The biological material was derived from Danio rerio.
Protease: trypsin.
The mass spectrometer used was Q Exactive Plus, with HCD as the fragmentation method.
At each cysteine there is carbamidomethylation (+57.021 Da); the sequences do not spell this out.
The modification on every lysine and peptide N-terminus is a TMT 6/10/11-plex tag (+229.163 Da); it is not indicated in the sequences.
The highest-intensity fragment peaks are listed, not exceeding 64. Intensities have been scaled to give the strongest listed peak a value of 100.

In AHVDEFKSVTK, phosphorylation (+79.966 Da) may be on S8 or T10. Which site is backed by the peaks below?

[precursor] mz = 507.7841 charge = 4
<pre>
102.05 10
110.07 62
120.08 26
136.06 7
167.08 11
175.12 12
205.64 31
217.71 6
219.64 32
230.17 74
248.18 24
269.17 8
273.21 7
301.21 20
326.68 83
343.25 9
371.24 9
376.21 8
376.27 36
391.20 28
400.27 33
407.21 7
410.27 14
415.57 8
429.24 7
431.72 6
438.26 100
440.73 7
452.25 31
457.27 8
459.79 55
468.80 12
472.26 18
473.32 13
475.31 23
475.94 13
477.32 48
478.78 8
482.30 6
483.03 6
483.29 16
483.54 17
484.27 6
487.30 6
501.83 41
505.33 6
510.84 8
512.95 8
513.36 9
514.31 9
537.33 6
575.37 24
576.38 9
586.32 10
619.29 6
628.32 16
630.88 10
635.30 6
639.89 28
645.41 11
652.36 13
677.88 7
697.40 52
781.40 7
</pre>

The modification lies on S8, hence AHVDEFKS(ph)VTK. Evidence: y2 at 477.32 and y3 at 576.38. Fits S8. Does not fit T10.

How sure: secure
Ions assigned: b2 (438.26), b4^2 (326.68), whole tag (230.17), imm. H (110.07), y8-98^2 (697.40), y2 (477.32), y5-98^2 (501.83), y1 (376.27), b2^2 (219.64), b5^2 (391.20), y7-98^2 (639.89), imm. F (120.08), y6-98^2 (575.37), b1 (301.21), p-98^4+i (483.54), p-98^4 (483.29), a2 (410.27), b4 (652.36), y4-98 (645.41), imm. E (102.05), y3 (576.38), b3^2 (269.17), b5 (781.40), a1 (273.21), b7^3 (429.24), b8-98^2 (677.88), b3 (537.33), int FK (505.33)